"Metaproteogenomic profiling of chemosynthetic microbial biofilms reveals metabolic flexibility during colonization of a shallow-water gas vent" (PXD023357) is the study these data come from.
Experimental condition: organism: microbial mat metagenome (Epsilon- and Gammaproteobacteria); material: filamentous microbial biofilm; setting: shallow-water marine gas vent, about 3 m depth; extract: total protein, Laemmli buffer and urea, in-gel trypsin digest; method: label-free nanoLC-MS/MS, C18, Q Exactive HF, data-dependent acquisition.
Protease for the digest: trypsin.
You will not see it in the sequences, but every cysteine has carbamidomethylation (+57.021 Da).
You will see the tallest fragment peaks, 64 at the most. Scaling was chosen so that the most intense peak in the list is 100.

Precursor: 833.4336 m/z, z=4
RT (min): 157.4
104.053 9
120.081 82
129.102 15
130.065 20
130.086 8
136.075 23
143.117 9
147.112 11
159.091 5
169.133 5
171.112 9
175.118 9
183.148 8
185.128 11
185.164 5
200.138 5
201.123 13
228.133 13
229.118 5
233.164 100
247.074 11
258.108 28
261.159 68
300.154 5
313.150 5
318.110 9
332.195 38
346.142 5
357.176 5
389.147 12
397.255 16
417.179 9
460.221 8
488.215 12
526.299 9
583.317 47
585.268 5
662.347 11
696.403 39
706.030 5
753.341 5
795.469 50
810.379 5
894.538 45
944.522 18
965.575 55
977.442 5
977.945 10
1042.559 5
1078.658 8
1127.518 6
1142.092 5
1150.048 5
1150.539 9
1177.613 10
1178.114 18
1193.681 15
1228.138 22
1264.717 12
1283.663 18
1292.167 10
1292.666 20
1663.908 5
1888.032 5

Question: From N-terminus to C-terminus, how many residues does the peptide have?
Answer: 33 residues in total.

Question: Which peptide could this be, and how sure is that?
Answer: FLAADMVQTANSGHPGAPMGLADIAVVLGEHLK
Estimated confidence: 99%

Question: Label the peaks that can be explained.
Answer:
M immonium 104.053
F immonium 120.081
y1-H2O 129.102
y1-NH3 130.086
internal-GL-CO 143.117
y1 147.112
internal-GL 171.112
internal-LA 185.128
internal-VQ-CO 200.138
internal-DI-CO 201.123
internal-VQ 228.133
internal-DI 229.118
a2 233.164
internal-DM 247.074
internal-AAD 258.108
b2 261.159
internal-LAD 300.154
internal-ADM 318.110
b3 332.195
internal-DMV 346.142
internal-GLAD 357.176
internal-AADM 389.147
y3 397.255
internal-ADMV 417.179
internal-MVQT 460.221
y4 526.299
y5 583.317
internal-PMGLAD 585.268
y6 696.403
y7 795.469
y8 894.538
y19++ 944.522
y9 965.575
b20++ 977.442
b20++ 13C 977.945
y10 1078.658
y23++ 1142.092
y24++ 1177.613
y24++ 13C 1178.114
y11 1193.681
y25++ 1228.138
y12 1264.717
y26-NH3++ 1283.663
y26++ 1292.167
y26++ 13C 1292.666
y19 1888.032